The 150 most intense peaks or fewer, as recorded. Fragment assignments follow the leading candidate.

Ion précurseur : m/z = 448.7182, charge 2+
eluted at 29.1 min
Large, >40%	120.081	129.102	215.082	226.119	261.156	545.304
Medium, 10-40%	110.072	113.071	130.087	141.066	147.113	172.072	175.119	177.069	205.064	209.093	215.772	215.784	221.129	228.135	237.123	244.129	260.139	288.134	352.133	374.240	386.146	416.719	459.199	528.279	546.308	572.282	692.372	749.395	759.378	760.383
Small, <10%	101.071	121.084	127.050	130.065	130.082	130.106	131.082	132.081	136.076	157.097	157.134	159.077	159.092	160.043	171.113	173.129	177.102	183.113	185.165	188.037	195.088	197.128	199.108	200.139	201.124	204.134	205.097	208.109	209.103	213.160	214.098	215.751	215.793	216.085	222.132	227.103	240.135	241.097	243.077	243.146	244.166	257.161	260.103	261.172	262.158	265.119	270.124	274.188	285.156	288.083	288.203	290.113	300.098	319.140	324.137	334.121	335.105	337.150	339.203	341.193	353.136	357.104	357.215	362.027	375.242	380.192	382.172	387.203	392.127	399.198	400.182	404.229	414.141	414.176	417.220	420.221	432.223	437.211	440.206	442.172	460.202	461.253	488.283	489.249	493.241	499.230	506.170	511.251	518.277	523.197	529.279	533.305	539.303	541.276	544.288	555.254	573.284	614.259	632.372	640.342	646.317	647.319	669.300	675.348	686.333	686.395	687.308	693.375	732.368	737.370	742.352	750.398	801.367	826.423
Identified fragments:
mz,ion
147.113,y1
261.156,y2
374.240,y3
488.283,y4
545.304,y5
692.372,y6
749.395,y7
205.064,b2
352.133,b3
523.197,b5
129.102,y1-H2O
130.087,y1-NH3
243.146,y2-H2O
244.129,y2-NH3
357.215,y3-NH3
528.279,y5-NH3
675.348,y6-NH3
732.368,y7-NH3
141.066,b2-CH4SO
288.134,b3-CH4SO
334.121,b3-H2O
459.199,b5-CH4SO
506.170,b5-NH3
572.282,b6-CH4SO
177.069,a2
324.137,a3
416.719,precursor-CH4SO 2+
440.206,precursor-NH3 2+
285.156,int. GNL
319.140,int. FGN
399.198,int. GNLN
432.223,int. FGNL
120.081,F immonium
121.084,F immonium isotope
262.158,y2 isotope
353.136,b3 isotope
375.242,y3 isotope
417.220,precursor-CH4SO 2+ isotope
460.202,b5-CH4SO isotope
529.279,y5-NH3 isotope
546.308,y5 isotope
573.284,b6-CH4SO isotope
693.375,y6 isotope
750.398,y7 isotope
Peptide: M(ox)GFGNLNK, probability 99%
Mods: oxidation on M1; Elemental formula: C38H61N11O12S; Calculated monoisotopic mass: 895.4222 Da; Precursor error: -0.4 ppm; Backbone bonds with an ion: 7 of 7; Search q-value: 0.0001; Measured neutral mass: 895.422 Da

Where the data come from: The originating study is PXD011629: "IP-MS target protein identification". Experimental condition: material: SDS-PAGE gel band of immunoprecipitate; treatment: immunoprecipitation with monoclonal antibody; extract: antibody pull-down, in-gel digest. Cleaved with trypsin. Fragmentation = HCD.